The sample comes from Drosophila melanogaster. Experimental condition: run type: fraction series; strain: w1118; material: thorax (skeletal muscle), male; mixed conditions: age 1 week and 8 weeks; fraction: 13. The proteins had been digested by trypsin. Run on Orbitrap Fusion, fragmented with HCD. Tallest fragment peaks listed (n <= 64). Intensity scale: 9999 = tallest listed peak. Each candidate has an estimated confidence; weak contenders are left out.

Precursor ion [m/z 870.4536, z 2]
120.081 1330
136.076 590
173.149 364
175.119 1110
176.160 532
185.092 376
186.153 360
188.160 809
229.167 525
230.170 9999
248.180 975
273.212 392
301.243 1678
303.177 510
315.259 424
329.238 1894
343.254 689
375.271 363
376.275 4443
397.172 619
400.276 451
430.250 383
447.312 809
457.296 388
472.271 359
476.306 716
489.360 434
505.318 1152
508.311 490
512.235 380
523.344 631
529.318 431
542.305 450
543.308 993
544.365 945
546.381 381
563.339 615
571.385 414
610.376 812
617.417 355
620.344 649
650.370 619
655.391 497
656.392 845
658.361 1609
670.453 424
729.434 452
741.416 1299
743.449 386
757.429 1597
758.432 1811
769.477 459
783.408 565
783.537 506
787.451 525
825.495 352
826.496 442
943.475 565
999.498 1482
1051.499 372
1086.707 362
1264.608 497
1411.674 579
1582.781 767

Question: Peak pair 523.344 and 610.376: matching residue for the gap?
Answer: The residue mass of serine (S) is 87.032, which matches the gap of 87.032.

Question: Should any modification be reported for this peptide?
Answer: Yes, it carries a TMT 6/10/11-plex tag on the N-terminus and a TMT 6/10/11-plex tag on K11.

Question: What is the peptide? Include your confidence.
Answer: (+229.16)-VFSSFSDMSFK(+229.16) - high

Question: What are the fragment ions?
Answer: 230.170 [intact tag], 376.275 [y1], 329.238 [b1], 301.243 [a1], 999.498 [b7], 120.081 [immonium F], 741.416 [y4], 610.376 [y3], 476.306 [b2], 523.344 [y2], 650.370 [b4], 563.339 [b3], 1411.674 [y10], 943.475 [y6], 1264.608 [y9]

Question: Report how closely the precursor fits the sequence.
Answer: With a calculated m/z of 870.4576, the error comes to -4.6 ppm.

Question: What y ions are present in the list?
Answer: y1, y2, y3, y4, y6, y9 and y10.

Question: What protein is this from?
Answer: Cubilin 2 (Cubn2, Q9VTP0), residues 3240 to 3250.

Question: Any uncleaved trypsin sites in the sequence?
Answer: Missed sites: 0.